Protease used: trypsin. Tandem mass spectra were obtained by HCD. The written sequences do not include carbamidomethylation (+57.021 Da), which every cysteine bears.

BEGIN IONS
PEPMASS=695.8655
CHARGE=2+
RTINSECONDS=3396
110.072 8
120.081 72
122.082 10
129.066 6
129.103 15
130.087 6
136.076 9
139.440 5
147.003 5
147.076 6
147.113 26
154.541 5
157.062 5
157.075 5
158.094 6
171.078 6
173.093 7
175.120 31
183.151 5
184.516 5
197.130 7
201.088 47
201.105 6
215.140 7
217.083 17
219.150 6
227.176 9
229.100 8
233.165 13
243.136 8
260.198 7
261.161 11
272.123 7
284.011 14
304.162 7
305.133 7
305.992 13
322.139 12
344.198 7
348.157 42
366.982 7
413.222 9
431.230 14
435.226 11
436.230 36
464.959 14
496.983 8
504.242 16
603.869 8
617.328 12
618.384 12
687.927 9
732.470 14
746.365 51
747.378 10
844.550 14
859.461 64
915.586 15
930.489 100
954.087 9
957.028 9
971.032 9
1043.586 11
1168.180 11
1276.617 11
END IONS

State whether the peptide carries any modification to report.
Modifications to report: none.

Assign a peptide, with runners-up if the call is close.
AEFLALEIAEER - high, 99%

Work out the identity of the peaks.
175.120 y1, 304.162 y2, 504.242 y4, 617.328 y5, 746.365 y6, 859.461 y7, 930.489 y8, 1043.586 y9, 201.088 b2, 348.157 b3, 158.094 y1-NH3, 173.093 a2, 215.140 internal-LE-CO, 233.165 internal-FL-CO, 243.136 internal-LE, 261.161 internal-FL, 120.081 imm F

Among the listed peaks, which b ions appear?
b2 and b3.